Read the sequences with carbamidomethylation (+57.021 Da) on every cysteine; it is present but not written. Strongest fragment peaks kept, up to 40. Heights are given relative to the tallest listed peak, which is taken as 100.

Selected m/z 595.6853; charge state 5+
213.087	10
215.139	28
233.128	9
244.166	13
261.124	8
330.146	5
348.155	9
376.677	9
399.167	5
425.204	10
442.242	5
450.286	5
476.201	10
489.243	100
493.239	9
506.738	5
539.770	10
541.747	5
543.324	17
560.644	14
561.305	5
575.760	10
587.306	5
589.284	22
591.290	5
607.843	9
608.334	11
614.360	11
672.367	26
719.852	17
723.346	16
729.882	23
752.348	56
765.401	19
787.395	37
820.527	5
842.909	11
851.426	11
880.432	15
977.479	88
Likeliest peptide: (carb)-ASHHIYPYSSSQDDEEWLRPVMRK (99%)
PTMs: carbamylation on the N-terminus
Molecular formula: C130H192N38O41S
Theoretical neutral mass: 2973.3828 Da
Organism: Homo sapiens
Precursor neutral mass: 2973.390 Da
Fragment ions: y7^2 (450.29), y8^2 (543.32), y9^2 (607.84), y10^2 (672.37), y11^2 (729.88), y12^2 (787.40), y13^2 (851.43), b4 (476.20), b5 (589.28), b6 (752.35), b6^2 (376.68), b7^2 (425.20), b8^2 (506.74), y13-NH3^2 (842.91), int. PYS-H2O (330.15), int. PYS (348.16)

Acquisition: The sample material stems from Homo sapiens. Conditions of this sample: strain: U2OS; treatment: hydroxyurea; time: 2 h; extract: His10-SUMO-2 conjugate purification (denaturing). Digestion enzyme: trypsin. Acquired with HCD fragmentation.